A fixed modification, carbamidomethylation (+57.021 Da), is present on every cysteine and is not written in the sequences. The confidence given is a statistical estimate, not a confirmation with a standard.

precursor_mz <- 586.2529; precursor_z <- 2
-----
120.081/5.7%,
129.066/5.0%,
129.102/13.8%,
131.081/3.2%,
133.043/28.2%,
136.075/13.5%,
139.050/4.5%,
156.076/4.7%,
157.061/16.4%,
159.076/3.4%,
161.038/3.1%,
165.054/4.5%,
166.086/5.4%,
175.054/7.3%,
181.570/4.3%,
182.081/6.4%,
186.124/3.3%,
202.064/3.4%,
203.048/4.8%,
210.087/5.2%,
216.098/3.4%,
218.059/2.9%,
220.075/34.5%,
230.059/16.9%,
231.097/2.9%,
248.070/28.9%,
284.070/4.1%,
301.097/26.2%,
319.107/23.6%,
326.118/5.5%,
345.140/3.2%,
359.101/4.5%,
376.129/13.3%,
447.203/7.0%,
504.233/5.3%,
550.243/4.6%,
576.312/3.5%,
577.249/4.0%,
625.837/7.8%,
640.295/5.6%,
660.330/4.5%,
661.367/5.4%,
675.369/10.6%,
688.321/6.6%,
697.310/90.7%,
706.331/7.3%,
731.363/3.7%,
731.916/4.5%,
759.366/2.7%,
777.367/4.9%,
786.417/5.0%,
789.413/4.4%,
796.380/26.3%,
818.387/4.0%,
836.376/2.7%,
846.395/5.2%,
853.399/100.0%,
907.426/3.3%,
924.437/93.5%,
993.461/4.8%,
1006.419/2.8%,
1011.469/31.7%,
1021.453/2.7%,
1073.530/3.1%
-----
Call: CSAGVGRTGCF
Estimated probability: 99%
Calculated mass: 1170.4910 Da; Error: +0.2 ppm; Matched intensity: 75%; Peptide ends: one end was not made by the enzyme
Annotation:
  166.086 y1
  326.118 y2
  640.295 y5
  697.310 y6
  796.380 y7
  853.399 y8
  924.437 y9
  1011.469 y10
  248.070 b2
  319.107 b3
  376.129 b4
  688.321 b7
  846.395 b9
  1006.419 b10
  836.376 y8-NH3
  993.461 y10-H2O
  230.059 b2-H2O
  301.097 b3-H2O
  133.043 a1
  220.075 a2
  660.330 a7
  577.249 precursor-H2O^2+
  129.066 int. AG
  131.081 int. SA-CO
  159.076 int. SA
  216.098 int. SAG
  218.059 int. GC
  120.081 F immonium

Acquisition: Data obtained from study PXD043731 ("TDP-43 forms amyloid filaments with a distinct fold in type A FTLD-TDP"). The sample was sourced from Homo sapiens. Proteins were proteolysed with chymotrypsin. Note that the data were acquired on Orbitrap Eclipse with HCD fragmentation.